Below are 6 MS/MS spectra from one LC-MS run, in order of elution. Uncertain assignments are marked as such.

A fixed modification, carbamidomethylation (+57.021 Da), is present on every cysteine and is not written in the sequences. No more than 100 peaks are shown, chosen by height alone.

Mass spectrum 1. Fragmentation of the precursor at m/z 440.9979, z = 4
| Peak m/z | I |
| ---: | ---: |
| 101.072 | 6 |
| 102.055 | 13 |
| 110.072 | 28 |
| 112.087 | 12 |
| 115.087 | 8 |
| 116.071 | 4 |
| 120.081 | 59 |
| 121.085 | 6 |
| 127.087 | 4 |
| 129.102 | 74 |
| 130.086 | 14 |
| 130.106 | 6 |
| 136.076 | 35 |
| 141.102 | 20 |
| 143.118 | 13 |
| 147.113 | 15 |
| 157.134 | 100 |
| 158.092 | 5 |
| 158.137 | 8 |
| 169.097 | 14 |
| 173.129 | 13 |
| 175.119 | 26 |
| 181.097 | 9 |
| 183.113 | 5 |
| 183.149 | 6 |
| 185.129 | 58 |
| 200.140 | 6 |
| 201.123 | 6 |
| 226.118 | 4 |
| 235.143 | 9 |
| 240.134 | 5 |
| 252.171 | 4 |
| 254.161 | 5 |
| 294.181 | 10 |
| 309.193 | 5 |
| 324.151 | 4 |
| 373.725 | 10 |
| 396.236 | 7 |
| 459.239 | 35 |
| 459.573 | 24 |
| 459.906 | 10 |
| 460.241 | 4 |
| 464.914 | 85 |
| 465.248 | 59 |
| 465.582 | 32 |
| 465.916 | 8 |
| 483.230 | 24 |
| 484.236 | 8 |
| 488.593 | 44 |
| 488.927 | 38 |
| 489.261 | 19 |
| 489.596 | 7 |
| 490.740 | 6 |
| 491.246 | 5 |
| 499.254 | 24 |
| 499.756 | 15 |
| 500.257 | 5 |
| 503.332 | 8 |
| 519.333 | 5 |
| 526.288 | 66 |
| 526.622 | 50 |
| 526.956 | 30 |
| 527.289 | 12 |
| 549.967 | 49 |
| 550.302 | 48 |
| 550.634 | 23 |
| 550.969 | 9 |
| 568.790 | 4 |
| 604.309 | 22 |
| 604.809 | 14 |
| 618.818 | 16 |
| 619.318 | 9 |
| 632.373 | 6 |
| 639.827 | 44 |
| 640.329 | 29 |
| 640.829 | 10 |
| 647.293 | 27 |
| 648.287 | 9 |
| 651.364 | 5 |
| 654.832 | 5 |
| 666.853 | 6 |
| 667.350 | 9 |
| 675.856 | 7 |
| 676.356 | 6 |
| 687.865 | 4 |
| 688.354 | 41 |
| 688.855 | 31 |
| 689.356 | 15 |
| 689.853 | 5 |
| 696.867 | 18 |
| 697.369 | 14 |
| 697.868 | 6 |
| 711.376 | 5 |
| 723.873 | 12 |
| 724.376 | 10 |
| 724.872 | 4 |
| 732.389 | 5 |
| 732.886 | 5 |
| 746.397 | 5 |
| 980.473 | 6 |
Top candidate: LALAPAARPPRPGACSR (prob. 99%)
Theoretical neutral mass: 1759.9628 Da
Bond coverage: 7 of 16
Organism: Homo sapiens
Residues the ladder does not order: P5-R8, P9-R11, P12-S16
Identified fragments:
175.119: y1
647.293: y6
324.151: y6 2+
499.254: y9 2+
696.867: y13 2+
464.914: y13 3+
732.389: y14 2+
488.593: y14 3+
526.288: y15 3+
549.967: y16 3+
185.129: b2
158.092: y1-NH3
980.473: y9-NH3
490.740: y9-NH3 2+
568.790: y10-NH3 2+
604.309: y11-NH3 2+
639.827: y12-NH3 2+
687.865: y13-H2O 2+
688.354: y13-NH3 2+
723.873: y14-NH3 2+
519.333: b6-H2O
157.134: a2
141.102: internal-AP-CO
169.097: internal-AP
226.118: internal-PGA
240.134: internal-APA
254.161: internal-RP
396.236: internal-PAAR
112.087: Imm-R-NH3
158.137: a2 isotope
465.248: y13 3+ isotope
465.582: y13 3+ 2nd isotope
465.916: y13 3+ 3rd isotope
488.927: y14 3+ isotope
489.261: y14 3+ 2nd isotope
489.596: y14 3+ 3rd isotope
491.246: y9-NH3 2+ isotope
499.756: y9 2+ isotope
500.257: y9 2+ 2nd isotope
526.622: y15 3+ isotope
526.956: y15 3+ 2nd isotope
527.289: y15 3+ 3rd isotope
550.302: y16 3+ isotope
550.634: y16 3+ 2nd isotope
550.969: y16 3+ 3rd isotope
604.809: y11-NH3 2+ isotope
640.329: y12-NH3 2+ isotope
640.829: y12-NH3 2+ 2nd isotope
688.855: y13-NH3 2+ isotope
689.356: y13-NH3 2+ 2nd isotope
689.853: y13-NH3 2+ 3rd isotope
697.369: y13 2+ isotope
697.868: y13 2+ 2nd isotope
724.376: y14-NH3 2+ isotope
724.872: y14-NH3 2+ 2nd isotope
732.886: y14 2+ isotope

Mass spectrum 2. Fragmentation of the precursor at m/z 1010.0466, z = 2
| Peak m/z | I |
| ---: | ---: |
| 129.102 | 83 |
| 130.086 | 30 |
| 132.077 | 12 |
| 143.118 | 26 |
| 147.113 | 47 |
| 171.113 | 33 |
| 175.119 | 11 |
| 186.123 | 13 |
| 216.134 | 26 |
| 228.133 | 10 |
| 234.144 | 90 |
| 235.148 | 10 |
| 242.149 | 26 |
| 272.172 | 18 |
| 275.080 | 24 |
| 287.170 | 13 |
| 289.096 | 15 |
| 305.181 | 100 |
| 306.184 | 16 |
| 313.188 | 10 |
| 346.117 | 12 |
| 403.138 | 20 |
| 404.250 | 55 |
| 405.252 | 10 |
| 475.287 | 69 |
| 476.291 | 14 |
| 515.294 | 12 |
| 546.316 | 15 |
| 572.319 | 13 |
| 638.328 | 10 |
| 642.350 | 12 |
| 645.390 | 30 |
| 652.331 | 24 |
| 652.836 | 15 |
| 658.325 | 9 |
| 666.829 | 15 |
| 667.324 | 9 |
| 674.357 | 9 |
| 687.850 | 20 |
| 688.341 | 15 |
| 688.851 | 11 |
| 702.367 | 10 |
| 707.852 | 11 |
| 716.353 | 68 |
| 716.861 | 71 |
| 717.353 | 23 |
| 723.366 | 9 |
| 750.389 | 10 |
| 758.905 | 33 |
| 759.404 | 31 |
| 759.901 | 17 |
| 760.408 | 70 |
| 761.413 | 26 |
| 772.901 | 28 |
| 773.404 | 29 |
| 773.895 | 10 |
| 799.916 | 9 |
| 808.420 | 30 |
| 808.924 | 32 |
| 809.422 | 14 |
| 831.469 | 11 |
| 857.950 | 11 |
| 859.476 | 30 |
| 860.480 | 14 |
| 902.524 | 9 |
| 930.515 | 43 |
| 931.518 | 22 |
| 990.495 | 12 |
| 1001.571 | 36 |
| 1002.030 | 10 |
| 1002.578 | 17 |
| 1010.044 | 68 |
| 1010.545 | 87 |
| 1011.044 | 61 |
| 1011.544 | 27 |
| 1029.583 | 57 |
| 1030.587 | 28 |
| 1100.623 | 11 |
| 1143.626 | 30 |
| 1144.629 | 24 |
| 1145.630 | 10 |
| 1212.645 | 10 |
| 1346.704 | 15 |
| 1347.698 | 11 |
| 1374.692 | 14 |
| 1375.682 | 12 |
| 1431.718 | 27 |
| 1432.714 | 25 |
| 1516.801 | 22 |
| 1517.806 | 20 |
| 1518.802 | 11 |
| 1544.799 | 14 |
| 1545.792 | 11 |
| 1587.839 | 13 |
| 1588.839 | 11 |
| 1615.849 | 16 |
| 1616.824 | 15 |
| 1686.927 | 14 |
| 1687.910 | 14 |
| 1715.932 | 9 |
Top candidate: GKFGRVDVAVNCAGIAVASK (prob. 99%)
Theoretical neutral mass: 2018.0731 Da
Bond coverage: 15 of 19
Organism: Homo sapiens
Residues the ladder does not order: G1-K2, F3-R5, V6-D7
Identified fragments:
147.113: y1
234.144: y2
305.181: y3
404.250: y4
475.287: y5
990.495: y10
186.123: b2
546.316: b5
760.408: b7
859.476: b8
930.515: b9
1029.583: b10
515.294: b10 2+
1143.626: b11
572.319: b11 2+
652.331: b12 2+
1374.692: b13
687.850: b13 2+
1431.718: b14
1544.799: b15
772.901: b15 2+
1615.849: b16
808.420: b16 2+
857.950: b17 2+
129.102: y1-H2O
130.086: y1-NH3
216.134: y2-H2O
287.170: y3-H2O
707.852: b14-NH3 2+
799.916: b16-NH3 2+
902.524: a9
1346.704: a13
1516.801: a15
1587.839: a16
1010.044: precursor 2+
143.118: internal-VA-CO
171.113: internal-VA
242.149: internal-AGI
275.080: internal-NC
289.096: internal-CAG
313.188: internal-AGIA
346.117: internal-NCA
403.138: internal-NCAG
235.148: y2 isotope
306.184: y3 isotope
405.252: y4 isotope
476.291: y5 isotope
652.836: b12 2+ isotope
761.413: b7 isotope
773.404: b15 2+ isotope
808.924: b16 2+ isotope
809.422: b16 2+ 2nd isotope
860.480: b8 isotope
931.518: b9 isotope
1010.545: precursor 2+ isotope
1011.044: precursor 2+ 2nd isotope
1011.544: precursor 2+ 3rd isotope
1030.587: b10 isotope
1144.629: b11 isotope
1145.630: b11 2nd isotope
1347.698: a13 isotope
1432.714: b14 isotope
1517.806: a15 isotope
1518.802: a15 2nd isotope
1545.792: b15 isotope
1588.839: a16 isotope

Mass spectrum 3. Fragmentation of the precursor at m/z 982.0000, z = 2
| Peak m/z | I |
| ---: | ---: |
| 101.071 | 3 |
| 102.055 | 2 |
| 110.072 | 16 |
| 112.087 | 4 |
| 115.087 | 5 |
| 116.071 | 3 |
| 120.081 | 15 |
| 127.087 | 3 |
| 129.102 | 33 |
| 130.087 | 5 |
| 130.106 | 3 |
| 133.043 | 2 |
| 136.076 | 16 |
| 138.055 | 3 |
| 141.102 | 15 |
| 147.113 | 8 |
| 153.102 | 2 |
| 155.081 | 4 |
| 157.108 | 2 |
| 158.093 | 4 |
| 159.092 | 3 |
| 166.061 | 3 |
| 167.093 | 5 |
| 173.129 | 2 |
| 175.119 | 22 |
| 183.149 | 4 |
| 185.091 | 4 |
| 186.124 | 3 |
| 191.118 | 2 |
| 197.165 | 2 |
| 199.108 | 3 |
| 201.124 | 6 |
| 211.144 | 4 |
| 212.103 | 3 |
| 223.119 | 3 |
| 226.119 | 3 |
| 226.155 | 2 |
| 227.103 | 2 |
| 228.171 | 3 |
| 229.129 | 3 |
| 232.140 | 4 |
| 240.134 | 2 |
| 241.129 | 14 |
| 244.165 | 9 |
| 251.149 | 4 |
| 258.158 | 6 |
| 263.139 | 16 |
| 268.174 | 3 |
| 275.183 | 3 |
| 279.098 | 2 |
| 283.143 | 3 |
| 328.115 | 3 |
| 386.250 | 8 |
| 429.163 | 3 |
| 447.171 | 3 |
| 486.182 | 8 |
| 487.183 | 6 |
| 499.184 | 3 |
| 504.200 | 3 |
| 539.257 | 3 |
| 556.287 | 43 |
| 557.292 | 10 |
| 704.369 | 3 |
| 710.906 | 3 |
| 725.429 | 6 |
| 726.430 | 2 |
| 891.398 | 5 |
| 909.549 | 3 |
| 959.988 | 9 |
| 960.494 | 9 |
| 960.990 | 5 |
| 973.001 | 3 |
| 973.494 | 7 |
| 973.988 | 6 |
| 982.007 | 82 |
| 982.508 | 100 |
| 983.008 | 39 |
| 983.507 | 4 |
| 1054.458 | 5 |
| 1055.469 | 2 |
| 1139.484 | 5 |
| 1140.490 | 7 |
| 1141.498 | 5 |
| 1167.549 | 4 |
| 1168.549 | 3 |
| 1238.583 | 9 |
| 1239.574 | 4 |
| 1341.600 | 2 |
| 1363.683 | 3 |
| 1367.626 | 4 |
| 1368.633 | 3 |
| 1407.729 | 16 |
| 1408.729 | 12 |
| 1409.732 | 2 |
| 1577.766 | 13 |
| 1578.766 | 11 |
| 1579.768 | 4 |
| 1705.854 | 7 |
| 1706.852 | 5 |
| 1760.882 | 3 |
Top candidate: TRKPLEALYGYDYFAR (prob. 90%)
Theoretical neutral mass: 1961.9999 Da
Bond coverage: 9 of 15
Organism: Homo sapiens
Residues the ladder does not order: T1-R2, P4-L5, G10-D12, Y13-A15
Identified fragments:
175.119: y1
556.287: y4
891.398: y7
1054.458: y8
1167.549: y9
1238.583: y10
1367.626: y11
1577.766: y13
1705.854: y14
258.158: b2
386.250: b3
725.429: b6
909.549: b8
1407.729: b12
704.369: b12 2+
157.108: y1-H2O
158.093: y1-NH3
229.129: y2-NH3
539.257: y4-NH3
241.129: b2-NH3
973.001: precursor-H2O 2+
973.494: precursor-NH3 2+
982.007: precursor 2+
183.149: internal-PL-CO
211.144: internal-PL
226.155: internal-KP
279.098: internal-YD
499.184: internal-YGYD
102.055: Imm-E
112.087: Imm-R-NH3
120.081: Imm-F
136.076: Imm-Y
557.292: y4 isotope
726.430: b6 isotope
973.988: precursor-NH3 2+ isotope
982.508: precursor 2+ isotope
983.008: precursor 2+ 2nd isotope
983.507: precursor 2+ 3rd isotope
1055.469: y8 isotope
1168.549: y9 isotope
1368.633: y11 isotope
1408.729: b12 isotope
1409.732: b12 2nd isotope
1578.766: y13 isotope
1579.768: y13 2nd isotope
1706.852: y14 isotope

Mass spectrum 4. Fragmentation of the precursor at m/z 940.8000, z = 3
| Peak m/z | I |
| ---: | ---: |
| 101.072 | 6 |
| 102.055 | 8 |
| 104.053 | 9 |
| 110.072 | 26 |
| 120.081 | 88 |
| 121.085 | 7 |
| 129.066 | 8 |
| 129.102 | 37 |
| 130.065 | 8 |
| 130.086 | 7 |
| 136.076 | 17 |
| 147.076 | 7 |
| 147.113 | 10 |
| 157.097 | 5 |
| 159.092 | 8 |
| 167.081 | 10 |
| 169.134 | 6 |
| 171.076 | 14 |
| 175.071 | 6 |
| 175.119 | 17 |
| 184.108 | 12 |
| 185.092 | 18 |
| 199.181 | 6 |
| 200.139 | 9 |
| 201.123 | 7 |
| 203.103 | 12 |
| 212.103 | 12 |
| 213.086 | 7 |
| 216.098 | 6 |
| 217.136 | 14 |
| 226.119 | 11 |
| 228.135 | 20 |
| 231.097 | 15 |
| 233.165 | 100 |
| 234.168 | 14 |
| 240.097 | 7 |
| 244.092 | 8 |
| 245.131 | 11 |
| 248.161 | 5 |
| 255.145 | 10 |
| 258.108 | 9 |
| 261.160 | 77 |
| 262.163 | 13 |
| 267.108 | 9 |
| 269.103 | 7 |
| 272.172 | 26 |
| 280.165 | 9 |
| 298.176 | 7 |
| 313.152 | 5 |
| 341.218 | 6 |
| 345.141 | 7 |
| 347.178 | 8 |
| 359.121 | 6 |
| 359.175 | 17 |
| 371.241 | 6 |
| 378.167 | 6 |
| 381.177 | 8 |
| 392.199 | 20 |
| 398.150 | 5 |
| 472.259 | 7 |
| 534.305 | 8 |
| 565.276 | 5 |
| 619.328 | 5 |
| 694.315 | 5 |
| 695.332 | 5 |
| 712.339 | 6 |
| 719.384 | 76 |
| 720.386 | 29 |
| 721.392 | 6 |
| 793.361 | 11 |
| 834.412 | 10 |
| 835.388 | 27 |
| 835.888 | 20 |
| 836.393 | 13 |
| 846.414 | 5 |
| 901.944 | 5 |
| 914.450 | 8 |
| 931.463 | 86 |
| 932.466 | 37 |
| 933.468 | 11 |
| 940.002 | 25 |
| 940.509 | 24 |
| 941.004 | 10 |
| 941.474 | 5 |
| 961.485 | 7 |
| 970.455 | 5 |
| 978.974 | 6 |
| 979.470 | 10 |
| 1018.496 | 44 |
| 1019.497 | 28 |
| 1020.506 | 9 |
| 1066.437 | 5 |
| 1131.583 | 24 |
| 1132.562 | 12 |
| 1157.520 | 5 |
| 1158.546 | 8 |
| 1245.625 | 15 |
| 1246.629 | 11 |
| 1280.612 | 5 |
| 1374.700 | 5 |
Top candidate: FIMLNLMHETTDKN[Deamidated]LSPDGQYVPR (prob. 95%)
Theoretical neutral mass: 2819.3622 Da
Bond coverage: 16 of 23
Organism: Homo sapiens
Residues the ladder does not order: F1-I2, L6-M7, H8-E9, T10-D12, K13-N14, G19-Q20
Identified fragments:
175.119: y1
272.172: y2
371.241: y3
534.305: y4
719.384: y6
834.412: y7
931.463: y8
1018.496: y9
1131.583: y10
1374.700: y12
846.414: y15 2+
979.470: y17 2+
1158.546: y20 2+
1280.612: y22 2+
261.160: b2
392.199: b3
619.328: b5
565.276: b9 2+
901.944: b15 2+
255.145: y2-NH3
970.455: y17-H2O 2+
233.165: a2
157.097: internal-SP-CO
167.081: internal-SP-H2O
185.092: internal-SP
200.139: internal-LN-CO
201.123: internal-LS
203.103: internal-TT
213.086: internal-PD
217.136: internal-IM-CO
228.135: internal-LN
231.097: internal-ET
245.131: internal-IM
267.108: internal-HE
280.165: internal-LSP-H2O
298.176: internal-LSP
341.218: internal-LNL
359.175: internal-MLN
398.150: internal-MHE
472.259: internal-IMLN
101.072: Imm-Q
102.055: Imm-E
104.053: Imm-M
110.072: Imm-H
120.081: Imm-F
136.076: Imm-Y
121.085: Imm-F isotope
234.168: a2 isotope
262.163: b2 isotope
720.386: y6 isotope
721.392: y6 2nd isotope
932.466: y8 isotope
933.468: y8 2nd isotope
1019.497: y9 isotope
1020.506: y9 2nd isotope

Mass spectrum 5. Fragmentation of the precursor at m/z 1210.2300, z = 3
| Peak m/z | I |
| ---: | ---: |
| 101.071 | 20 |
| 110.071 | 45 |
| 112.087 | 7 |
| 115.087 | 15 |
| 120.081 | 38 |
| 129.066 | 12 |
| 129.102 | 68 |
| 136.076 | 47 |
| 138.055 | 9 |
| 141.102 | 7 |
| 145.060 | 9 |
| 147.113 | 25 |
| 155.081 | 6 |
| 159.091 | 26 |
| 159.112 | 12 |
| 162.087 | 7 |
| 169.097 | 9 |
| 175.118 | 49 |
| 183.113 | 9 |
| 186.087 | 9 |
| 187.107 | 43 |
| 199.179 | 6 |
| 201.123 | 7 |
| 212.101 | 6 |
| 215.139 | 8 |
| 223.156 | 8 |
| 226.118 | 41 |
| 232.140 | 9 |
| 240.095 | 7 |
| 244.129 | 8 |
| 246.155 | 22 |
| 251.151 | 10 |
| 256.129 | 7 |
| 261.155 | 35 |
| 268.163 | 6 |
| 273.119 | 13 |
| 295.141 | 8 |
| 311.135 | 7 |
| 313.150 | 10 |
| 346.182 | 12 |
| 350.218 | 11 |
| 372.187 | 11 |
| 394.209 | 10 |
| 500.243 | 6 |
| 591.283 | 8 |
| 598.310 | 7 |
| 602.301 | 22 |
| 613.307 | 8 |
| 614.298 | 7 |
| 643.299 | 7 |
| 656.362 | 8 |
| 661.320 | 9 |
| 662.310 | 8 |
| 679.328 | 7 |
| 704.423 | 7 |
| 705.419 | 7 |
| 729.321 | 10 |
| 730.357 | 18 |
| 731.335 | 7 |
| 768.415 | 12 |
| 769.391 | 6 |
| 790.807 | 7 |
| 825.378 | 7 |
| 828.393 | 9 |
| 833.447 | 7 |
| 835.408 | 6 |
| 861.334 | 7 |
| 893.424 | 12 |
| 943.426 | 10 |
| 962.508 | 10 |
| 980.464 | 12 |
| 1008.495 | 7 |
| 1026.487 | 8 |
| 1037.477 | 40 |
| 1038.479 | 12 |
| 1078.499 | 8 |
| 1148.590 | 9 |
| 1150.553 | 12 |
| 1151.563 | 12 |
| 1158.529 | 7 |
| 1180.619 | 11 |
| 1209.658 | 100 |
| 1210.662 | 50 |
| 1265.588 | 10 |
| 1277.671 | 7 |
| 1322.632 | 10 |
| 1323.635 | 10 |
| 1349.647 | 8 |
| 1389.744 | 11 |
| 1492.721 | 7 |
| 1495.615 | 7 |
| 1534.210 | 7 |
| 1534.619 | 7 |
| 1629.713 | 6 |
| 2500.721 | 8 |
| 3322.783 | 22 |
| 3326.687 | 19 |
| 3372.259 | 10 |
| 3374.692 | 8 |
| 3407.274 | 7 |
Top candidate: VSGQPQSVTASSDKAFEDWLNDDLGSYQGAQGNR via the M+1 peak (prob. 80%) / VSGQPQSVTASSDKAFEDWLN[Deamidated]DDLGSYQGAQGNR (prob. 10%) / other (prob. 10%)
Organism: Homo sapiens
Identified fragments for the first candidate:
175.118: y1
346.182: y3
602.301: y6
730.357: y7
893.424: y8
980.464: y9
1037.477: y10
1150.553: y11
1265.588: y12
187.107: b2
244.129: b3
372.187: b4
169.097: b2-H2O
226.118: b3-H2O
159.112: a2
273.119: internal-SGQ
295.141: internal-PQS-H2O
313.150: internal-PQS
101.071: Imm-Q
112.087: Imm-R-NH3
120.081: Imm-F
136.076: Imm-Y
159.091: Imm-W
1038.479: y10 isotope
1151.563: y11 isotope

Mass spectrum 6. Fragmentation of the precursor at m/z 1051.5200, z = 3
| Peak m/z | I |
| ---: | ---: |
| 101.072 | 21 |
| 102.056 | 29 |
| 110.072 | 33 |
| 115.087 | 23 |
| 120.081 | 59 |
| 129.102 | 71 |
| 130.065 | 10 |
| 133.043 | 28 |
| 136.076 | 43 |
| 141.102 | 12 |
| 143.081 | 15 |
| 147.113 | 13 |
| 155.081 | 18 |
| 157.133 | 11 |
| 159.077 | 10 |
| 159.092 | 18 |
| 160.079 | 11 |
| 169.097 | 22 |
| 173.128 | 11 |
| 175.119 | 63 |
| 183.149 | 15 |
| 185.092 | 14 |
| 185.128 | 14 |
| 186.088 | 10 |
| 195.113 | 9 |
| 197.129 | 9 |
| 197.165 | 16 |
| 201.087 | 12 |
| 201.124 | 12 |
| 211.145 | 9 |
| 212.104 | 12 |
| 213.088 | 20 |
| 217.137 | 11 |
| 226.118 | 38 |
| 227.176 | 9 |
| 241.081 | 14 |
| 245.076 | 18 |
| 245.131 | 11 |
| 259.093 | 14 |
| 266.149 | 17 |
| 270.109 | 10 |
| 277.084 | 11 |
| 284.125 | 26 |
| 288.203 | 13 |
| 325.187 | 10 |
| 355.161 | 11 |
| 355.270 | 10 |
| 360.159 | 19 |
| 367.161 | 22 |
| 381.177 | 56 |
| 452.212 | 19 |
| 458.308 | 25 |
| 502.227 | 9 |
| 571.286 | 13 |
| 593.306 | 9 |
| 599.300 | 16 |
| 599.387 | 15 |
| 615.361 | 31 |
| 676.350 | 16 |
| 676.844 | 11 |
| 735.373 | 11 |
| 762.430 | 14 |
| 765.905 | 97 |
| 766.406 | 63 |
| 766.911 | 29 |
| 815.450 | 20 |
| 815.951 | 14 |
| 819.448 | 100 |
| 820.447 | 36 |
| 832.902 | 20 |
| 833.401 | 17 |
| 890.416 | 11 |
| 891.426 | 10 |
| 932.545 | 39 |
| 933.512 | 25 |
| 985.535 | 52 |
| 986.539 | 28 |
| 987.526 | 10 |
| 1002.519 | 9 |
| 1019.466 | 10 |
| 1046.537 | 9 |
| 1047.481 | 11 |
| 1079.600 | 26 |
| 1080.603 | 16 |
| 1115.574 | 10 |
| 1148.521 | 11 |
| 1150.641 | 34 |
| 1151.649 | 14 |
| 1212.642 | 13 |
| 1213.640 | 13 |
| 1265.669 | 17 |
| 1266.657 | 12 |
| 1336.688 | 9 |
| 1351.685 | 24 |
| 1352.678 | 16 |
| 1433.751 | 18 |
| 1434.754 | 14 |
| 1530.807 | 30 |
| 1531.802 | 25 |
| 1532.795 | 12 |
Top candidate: KIIMIGDGATDM[Oxidation]EACPPADAFIGFGGNVIR (prob. 90%)
Theoretical neutral mass: 3151.5141 Da
Bond coverage: 15 of 29
Organism: Homo sapiens
Residues the ladder does not order: K1-I3, M4-I5, G6-D11, M12-C15, G25-V28
Identified fragments:
175.119: y1
288.203: y2
615.361: y6
762.430: y7
819.448: y8
932.545: y9
1079.600: y10
1150.641: y11
1265.669: y12
1336.688: y13
1433.751: y14
1530.807: y15
765.905: y15 2+
1019.466: y19 2+
355.270: b3
599.387: b5
1115.574: b11
266.149: internal-PPA
284.125: internal-PAD
355.161: internal-PADA
381.177: internal-PPAD
452.212: internal-PPADA
502.227: internal-PADAF
102.056: Imm-E
120.081: Imm-F
133.043: Imm-C(cam)
766.406: y15 2+ isotope
766.911: y15 2+ 2nd isotope
820.447: y8 isotope
1080.603: y10 isotope
1151.649: y11 isotope
1434.754: y14 isotope
1531.802: y15 isotope
1532.795: y15 2nd isotope

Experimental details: The specimen is from Homo sapiens. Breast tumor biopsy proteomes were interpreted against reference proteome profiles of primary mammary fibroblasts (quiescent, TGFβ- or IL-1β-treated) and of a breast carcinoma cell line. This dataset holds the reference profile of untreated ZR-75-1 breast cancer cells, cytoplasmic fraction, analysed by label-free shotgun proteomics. Sample details: strain: ZR-75-1; material: cultured breast cancer cells; health: breast carcinoma cell line; method: label-free LC-MS/MS, Q Exactive. Protease: trypsin. Fragmentation method: HCD.